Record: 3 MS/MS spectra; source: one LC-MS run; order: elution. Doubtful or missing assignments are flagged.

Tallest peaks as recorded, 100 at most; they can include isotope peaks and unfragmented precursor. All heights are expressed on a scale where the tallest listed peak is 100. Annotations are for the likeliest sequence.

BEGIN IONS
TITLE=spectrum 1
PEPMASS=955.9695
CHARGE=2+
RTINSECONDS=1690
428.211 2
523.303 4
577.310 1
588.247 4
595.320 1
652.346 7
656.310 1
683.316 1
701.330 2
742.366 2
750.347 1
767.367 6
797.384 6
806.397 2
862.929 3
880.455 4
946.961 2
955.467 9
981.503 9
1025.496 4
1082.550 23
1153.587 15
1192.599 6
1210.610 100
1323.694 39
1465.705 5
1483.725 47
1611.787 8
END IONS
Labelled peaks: 523.30 -> y3 +YRK(cam) | 652.35 -> y4 +E | 767.37 -> y5 +D | 880.46 -> y6 +L | 981.50 -> y7 +T | 1082.55 -> y8 +T | 1153.59 -> y9 +A | 1210.61 -> y10 +G | 1323.69 -> y11 +I | 1483.73 -> y12 +C(cam) | 742.37 -> y12²⁺ | 1611.79 -> y13 +Q | 806.40 -> y13²⁺ | 428.21 -> b4 | 588.25 -> b5 +C(cam) | 701.33 -> b6 +I | 750.35 -> y5-NH3 | 1192.60 -> y10-H2O | 1465.71 -> y12-H2O | 797.38 -> y13-H2O²⁺ | 683.32 -> b6-H2O | 946.96 -> prec-H2O²⁺
Candidate sequences:
- GELQC(cam)IGATTLDEYRK(cam): 0.35
- GELQC(cam)IGATTLDE(cam)YRK: 0.15
- GELQC(cam)IGATTIDE(cam)YRK: 0.15
- other: 0.35

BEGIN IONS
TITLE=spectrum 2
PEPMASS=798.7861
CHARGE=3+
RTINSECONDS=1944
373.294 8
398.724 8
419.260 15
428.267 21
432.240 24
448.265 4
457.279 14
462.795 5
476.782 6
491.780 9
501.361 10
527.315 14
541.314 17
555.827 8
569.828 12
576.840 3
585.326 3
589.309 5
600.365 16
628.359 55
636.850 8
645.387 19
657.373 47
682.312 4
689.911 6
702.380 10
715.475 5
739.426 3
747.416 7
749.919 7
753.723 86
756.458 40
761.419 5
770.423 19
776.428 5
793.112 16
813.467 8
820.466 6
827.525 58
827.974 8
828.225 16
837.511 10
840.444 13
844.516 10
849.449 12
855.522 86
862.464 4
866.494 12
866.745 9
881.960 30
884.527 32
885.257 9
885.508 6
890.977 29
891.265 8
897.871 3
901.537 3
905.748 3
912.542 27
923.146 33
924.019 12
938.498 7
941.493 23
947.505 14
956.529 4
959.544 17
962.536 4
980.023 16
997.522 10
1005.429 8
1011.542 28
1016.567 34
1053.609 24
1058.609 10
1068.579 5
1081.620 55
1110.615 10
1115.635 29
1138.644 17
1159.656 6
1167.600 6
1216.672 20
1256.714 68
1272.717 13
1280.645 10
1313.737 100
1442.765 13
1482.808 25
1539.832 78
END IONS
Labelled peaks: 715.48 -> y6 | 901.54 -> y7 +E(cam) | 1016.57 -> y8 +D | 1115.64 -> y9 +V | 1216.67 -> y10 +T | 1313.74 -> y11 +P | 657.37 -> y11²⁺ | 1539.83 -> y13 +PE | 770.42 -> y13²⁺ | 432.24 -> b3 +RFQ | 628.36 -> b5 +PV | 756.46 -> b6 +K | 855.52 -> b7 +V | 428.27 -> b7²⁺ | 1081.62 -> b9 +PE | 541.31 -> b9²⁺ | 747.42 -> b13²⁺ | 840.44 -> b14²⁺ +E(cam) | 890.98 -> b15²⁺ +T | 947.51 -> b16²⁺ +I | 1011.54 -> b17²⁺ +Q | 761.42 -> y13-H2O²⁺ | 1110.62 -> y19-H2O²⁺ | 739.43 -> b6-NH3 | 837.51 -> b7-H2O | 419.26 -> b7-H2O²⁺ | 881.96 -> b15-H2O²⁺ | 938.50 -> b16-H2O²⁺ | 600.37 -> a5 | 827.53 -> a7 | 793.11 -> prec-NH3³⁺
Candidate sequences:
- RFQPVKVPEPTVDE(cam)TIQILK: 0.55
- RFQPVKVPEPTVD(cam)ETIQILK: 0.15
- other: 0.30
Positional isomers that this scan does not fully resolve.

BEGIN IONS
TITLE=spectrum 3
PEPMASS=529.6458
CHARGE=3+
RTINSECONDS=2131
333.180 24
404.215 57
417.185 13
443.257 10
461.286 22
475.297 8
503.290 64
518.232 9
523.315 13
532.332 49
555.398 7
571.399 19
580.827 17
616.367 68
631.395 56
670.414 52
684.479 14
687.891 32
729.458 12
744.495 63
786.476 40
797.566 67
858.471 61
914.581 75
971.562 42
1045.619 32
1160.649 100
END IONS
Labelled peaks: 333.18 -> y3 +GT(fo)K | 404.22 -> y4 +A | 503.29 -> y5 +V | 616.37 -> y6 +L | 729.46 -> y7 +L | 786.48 -> y8 +G | 670.41 -> b6 | 858.47 -> b8 +MG | 971.56 -> b9 +L
Candidate sequences:
- KVITLDMGLLVAGT(fo)K: 0.90
Elemental formula: C71H127N17O21S
Theoretical neutral mass: 1585.9113 Da
Matched intensity: 41%
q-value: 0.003
From protein: Chaperone protein ClpC1, chloroplastic (CLPC1, Q9FI56)

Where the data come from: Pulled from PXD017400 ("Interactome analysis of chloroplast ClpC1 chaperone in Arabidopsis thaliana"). Organism of origin: Arabidopsis thaliana. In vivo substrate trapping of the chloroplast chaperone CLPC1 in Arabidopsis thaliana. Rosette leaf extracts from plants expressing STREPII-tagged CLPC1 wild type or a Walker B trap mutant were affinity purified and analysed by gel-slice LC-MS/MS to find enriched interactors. Peptides were generated by digestion with trypsin. Data were collected on Q Exactive.